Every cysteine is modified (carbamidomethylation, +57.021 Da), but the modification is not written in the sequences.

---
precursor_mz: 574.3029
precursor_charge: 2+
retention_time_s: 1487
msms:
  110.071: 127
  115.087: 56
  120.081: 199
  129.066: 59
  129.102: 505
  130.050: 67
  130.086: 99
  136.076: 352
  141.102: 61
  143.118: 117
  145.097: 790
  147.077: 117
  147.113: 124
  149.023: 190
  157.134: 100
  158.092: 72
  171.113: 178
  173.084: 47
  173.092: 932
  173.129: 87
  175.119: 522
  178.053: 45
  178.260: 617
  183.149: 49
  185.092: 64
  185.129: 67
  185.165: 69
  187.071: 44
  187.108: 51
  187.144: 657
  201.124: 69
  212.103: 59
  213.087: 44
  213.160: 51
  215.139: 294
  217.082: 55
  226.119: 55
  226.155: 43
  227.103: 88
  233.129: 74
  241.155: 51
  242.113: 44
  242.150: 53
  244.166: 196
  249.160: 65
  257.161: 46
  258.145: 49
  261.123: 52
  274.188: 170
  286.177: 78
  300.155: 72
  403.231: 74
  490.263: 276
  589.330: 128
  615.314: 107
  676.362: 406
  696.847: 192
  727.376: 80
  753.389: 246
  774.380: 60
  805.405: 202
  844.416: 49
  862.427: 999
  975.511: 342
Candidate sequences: {"TALGESVSEVR": "99%"}
Modified residues: none; Chemical formula: C47H82N14O19; Error: +2.8 ppm; Intensity explained: 51%; Backbone bonds with an ion: 9 of 10; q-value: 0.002
Identified fragments: y(8) 862.427; b(2) 173.092; a(2) 145.097; y(1) 175.119; y(6) 676.362; y(9) 975.511; y(4) 490.263; y(7) 805.405; internal LG 171.113; y(2) 274.188; y(5) 589.330; internal LG-CO 143.118; internal AL-CO 157.134; b(3) 286.177; y(3) 403.231; internal LGE 300.155; y(1)-NH3 158.092; internal AL 185.129; internal ES 217.082; internal ALG 242.150; internal SV 187.108; y(8)-H2O 844.416; y(2)-NH3 257.161; internal GE 187.071

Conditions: Protein cleavage by trypsin. Spectra were recorded on Orbitrap Fusion Lumos using HCD fragmentation.